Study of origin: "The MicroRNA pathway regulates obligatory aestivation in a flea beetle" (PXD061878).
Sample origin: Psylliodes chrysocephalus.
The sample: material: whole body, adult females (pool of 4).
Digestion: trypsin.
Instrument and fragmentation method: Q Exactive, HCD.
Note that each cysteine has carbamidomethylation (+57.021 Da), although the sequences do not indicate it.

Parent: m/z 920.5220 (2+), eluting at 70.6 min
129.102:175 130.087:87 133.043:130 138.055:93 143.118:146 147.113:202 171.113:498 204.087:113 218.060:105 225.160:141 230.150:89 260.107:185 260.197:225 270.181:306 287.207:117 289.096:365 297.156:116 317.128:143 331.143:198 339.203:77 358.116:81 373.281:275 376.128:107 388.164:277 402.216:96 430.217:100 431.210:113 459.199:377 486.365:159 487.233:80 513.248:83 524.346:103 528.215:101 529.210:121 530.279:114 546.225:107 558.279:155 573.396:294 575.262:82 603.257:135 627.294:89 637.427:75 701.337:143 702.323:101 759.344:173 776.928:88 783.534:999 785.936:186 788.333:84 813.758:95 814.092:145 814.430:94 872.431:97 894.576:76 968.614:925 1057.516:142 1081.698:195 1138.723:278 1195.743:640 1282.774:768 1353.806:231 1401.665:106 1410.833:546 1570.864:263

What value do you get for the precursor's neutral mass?
Mass (neutral) 1839.029 Da, computed as (m/z − 1.00728) × 2.

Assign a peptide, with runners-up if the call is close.
VAVCGASGGIGQPLSLLLK
Match confidence: confident, 99%
Alternatives: -

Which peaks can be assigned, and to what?
129.102: y1-H2O, 130.087: y1-NH3, 133.043: Imm-C(cam), 143.118: a2, 147.113: y1, 171.113: b2, 218.060: int. CG, 260.107: int. VC, 260.197: y2, 270.181: b3, 289.096: int. CGA, 317.128: int. VCG, 331.143: int. AVC, 339.203: int. QPL, 373.281: y3, 376.128: int. CGAS, 388.164: int. AVCG, 486.365: y4, 487.233: b5, 524.346: int. PLSLL, 573.396: y5, 627.294: b7-H2O, 637.427: int. PLSLLL, 702.323: b8, 759.344: b9, 776.928: y16-H2O²⁺, 783.534: y7, 785.936: y16²⁺, 872.431: b10, 968.614: y9, 1057.516: b12, 1081.698: y10, 1138.723: y11, 1195.743: y12, 1282.774: y13, 1353.806: y14, 1410.833: y15, 1570.864: y16

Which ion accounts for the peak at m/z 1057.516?
m/z 1057.516: b12, the first 12 residues (VAVCGASGGIGQ), charge 1+.

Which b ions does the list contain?
b2, b3, b5, b8, b9, b10 and b12.

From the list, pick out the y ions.
y1, y2, y3, y4, y5, y7, y9, y10, y11, y12, y13, y14, y15 and y16.

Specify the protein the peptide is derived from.
Malate dehydrogenase, mitochondrial (PSYICH_LOCUS1346, A0A9P0CJV0), residues 26 to 44.